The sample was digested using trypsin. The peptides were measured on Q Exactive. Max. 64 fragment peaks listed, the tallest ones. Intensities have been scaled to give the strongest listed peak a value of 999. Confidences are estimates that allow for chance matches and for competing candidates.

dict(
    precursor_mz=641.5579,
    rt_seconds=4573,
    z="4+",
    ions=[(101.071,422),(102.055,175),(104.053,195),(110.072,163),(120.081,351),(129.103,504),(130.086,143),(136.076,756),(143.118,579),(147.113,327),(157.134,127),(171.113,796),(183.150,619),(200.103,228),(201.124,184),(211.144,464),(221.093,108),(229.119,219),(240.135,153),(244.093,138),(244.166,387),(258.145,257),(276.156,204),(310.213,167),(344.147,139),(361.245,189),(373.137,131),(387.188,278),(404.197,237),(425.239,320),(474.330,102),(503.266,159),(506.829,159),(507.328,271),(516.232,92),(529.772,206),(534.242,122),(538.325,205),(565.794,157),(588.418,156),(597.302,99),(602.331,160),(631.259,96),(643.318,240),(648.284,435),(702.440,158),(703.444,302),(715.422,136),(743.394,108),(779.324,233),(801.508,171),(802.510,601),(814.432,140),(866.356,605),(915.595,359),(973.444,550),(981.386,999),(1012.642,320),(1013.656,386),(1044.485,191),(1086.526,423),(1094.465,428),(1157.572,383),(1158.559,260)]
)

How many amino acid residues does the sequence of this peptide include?
Length: 22 residues.

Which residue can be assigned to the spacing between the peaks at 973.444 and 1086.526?
The step is 113.082; leucine or isoleucine (L/I) has residue mass 113.084 and matches it.

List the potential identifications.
{"DKEKEIDDLAQAIIDSMNEEEK": 0.99}

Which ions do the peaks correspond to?
* 101.071 = Q immonium
* 102.055 = E immonium
* 104.053 = M immonium
* 129.103 = y1-H2O
* 130.086 = y1-NH3
* 147.113 = y1
* 258.145 = y2-H2O
* 276.156 = y2
* 344.147 = int IDD
* 373.137 = int NEE
* 387.188 = y3-H2O
* 516.232 = y4-H2O
* 534.242 = y4
* 631.259 = y5-NH3
* 643.318 = b11(2+)
* 648.284 = y5
* 743.394 = b6
* 779.324 = y6
* 866.356 = y7
* 973.444 = b8
* 981.386 = y8
* 1086.526 = b9
* 1094.465 = y9
* 1157.572 = b10
Probably mixed in: YGEIFPPIYQIVVC[Carbamidomethyl]PK, charge 3, m/z 641.67; its peaks: b2 221.093, y2 244.166, y3 404.197, y4 503.266, y5 602.331, y6 715.422